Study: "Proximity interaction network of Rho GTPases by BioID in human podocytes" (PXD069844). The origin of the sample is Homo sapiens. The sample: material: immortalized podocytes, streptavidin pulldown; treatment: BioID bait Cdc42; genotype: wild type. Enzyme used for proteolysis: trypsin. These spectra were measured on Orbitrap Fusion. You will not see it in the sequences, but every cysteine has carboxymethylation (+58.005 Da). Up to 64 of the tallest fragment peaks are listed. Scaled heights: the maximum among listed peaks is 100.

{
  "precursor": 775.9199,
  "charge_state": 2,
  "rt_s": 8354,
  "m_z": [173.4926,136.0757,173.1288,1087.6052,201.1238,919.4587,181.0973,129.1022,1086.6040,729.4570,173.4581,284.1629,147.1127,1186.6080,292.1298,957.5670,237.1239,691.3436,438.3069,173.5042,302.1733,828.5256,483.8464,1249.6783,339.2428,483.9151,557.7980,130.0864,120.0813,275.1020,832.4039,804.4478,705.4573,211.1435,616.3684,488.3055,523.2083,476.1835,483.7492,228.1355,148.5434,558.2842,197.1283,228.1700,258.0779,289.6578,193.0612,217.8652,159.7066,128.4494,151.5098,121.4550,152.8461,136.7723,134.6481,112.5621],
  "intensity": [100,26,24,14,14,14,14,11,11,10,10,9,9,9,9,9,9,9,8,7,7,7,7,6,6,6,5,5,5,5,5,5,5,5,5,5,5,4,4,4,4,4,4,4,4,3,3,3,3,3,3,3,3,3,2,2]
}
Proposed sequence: SLTYEEVLQELVK (99%)
Modified residues: none
Formula: C70H115N15O24
Intensity explained: 37%
Protein: Rab11 family-interacting protein 2 (RAB11FIP2, Q7L804)
Observed mass: 1549.825 Da
Residues the ladder does not order: S1-L2, E10-V12
Labelled peaks:
| m/z | ion |
|---|---|
| 136.08 | immonium Y |
| 173.13 | a2 |
| 1087.61 | y9 M+1 |
| 201.12 | b2 |
| 129.10 | y1-H2O |
| 1086.60 | y9 |
| 729.46 | y6 |
| 284.16 | b3-H2O |
| 147.11 | y1 |
| 957.57 | y8 |
| 302.17 | b3 |
| 828.53 | y7 |
| 1249.68 | y10 |
| 130.09 | y1-NH3 |
| 616.37 | y5 |
| 488.31 | y4 |
| 523.21 | TYEE internal |
| 228.17 | y2-H2O |